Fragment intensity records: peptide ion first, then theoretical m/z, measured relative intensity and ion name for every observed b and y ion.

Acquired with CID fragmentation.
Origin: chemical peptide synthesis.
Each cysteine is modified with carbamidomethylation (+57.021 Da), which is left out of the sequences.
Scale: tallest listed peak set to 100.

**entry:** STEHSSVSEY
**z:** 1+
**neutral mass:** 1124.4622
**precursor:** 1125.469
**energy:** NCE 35
Product m/z    abundance      annotation
455.188        17             b4
497.224        4              y4
542.221        40             b5
629.253        24             b6
671.288        2              y6
728.321        99             b7
808.347        40             y7
815.353        31             b8
937.390        11             y8
944.396        100            b9

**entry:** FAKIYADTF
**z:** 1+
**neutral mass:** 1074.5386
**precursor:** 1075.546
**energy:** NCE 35
Product m/z    abundance      annotation
347.208        7              b3
382.161        3              y3
453.198        3              y4
460.292        45             b4
616.261        6              y5
623.355        46             b5
694.392        62             b6
729.345        11             y6
809.419        84             b7
857.440        35             y7
910.467        100            b8
928.477        7              y8

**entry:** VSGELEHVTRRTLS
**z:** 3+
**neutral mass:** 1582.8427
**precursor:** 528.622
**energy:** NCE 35
Product m/z    abundance      annotation
187.108        6              b2
373.172        3              b4
416.754        2              y7^2+
476.283        4              y4
476.740        4              b9^2+
485.283        5              y8^2+
486.256        3              b5
549.804        6              y9^2+
606.346        14             y10^2+
670.868        8              y11^2+
699.378        100            y12^2+
742.894        75             y13^2+

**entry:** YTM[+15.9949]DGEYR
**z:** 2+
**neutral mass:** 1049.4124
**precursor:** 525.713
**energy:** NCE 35
Product m/z    abundance      annotation
175.119        5              y1
262.627        3              y4^2+
265.118        28             b2
320.140        1              y5^2+
338.182        63             y2
393.658        39             y6^2+
412.154        10             b3
444.182        34             y7^2+
467.225        7              y3
584.202        1              b5
639.273        50             y5
713.245        12             b6
786.309        100            y6
876.308        2              b7
887.356        14             y7

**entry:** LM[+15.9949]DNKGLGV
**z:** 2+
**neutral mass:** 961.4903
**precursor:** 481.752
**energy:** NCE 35
Product m/z    abundance      annotation
175.108        24             y2
261.127        19             b2
288.192        2              y3
345.213        3              y4
376.154        8              b3
394.702        4              b7^2+
423.213        14             b8^2+
425.210        25             y8^2+
473.308        22             y5
490.197        2              b4
587.351        14             y6
618.292        4              b5
675.313        9              b6
702.378        100            y7
788.397        57             b7
845.419        14             b8
849.413        12             y8

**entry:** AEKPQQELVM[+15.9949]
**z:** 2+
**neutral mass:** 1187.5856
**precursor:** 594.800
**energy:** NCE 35
Product m/z    abundance      annotation
201.087        4              b2
265.122        29             y2
329.182        11             b3
378.206        14             y3
426.235        2              b4
462.743        7              b8^2+
494.760        13             y8^2+
507.248        12             y4
512.277        15             b9^2+
554.293        14             b5
559.282        4              y9^2+
635.307        8              y5
682.352        16             b6
763.365        1              y6
811.394        21             b7
860.418        88             y7
924.479        47             b8
988.513        9              y8
1023.547       100            b9